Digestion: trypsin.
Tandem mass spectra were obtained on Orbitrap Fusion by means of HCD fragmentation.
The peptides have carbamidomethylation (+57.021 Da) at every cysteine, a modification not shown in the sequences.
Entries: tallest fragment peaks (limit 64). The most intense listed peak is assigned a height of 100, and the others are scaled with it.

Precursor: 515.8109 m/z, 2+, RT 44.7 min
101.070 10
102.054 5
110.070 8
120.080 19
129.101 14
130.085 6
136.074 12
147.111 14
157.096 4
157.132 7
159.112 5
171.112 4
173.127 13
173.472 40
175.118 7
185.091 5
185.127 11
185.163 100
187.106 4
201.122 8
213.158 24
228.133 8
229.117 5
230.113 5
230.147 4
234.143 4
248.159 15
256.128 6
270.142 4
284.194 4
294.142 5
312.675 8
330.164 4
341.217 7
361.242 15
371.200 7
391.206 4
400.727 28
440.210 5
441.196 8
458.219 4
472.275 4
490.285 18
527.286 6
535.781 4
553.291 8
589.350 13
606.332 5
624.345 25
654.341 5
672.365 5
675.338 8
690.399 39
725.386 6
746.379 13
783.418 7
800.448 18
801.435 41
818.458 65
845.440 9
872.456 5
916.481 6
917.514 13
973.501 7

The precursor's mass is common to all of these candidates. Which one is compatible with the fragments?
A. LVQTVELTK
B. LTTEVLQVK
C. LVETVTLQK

Answer A: LVQTVELTK.

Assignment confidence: 99%
What each peak is:
101.070	Q immonium
102.054	E immonium
129.101	y1-H2O
130.085	y1-NH3
147.111	y1
185.163	a2
213.158	b2
228.133	int VQ
229.117	int VE
230.113	int QT
230.147	y2-H2O
248.159	y2
330.164	int TVE
341.217	b3
361.242	y3
400.727	y7-H2O(2+)
458.219	int QTVE
472.275	y4-H2O
490.285	y4
589.350	y5
690.399	y6
800.448	y7-H2O
801.435	y7-NH3
818.458	y7
917.514	y8
Another precursor seems to contribute: LSSVSPTFTPGVHSK, 3+, precursor 515.28. Ions: b2 201.122, y2 234.143, y3 371.200, y5 527.286, y6 624.345, y7 725.386, y8 872.456, y9 973.501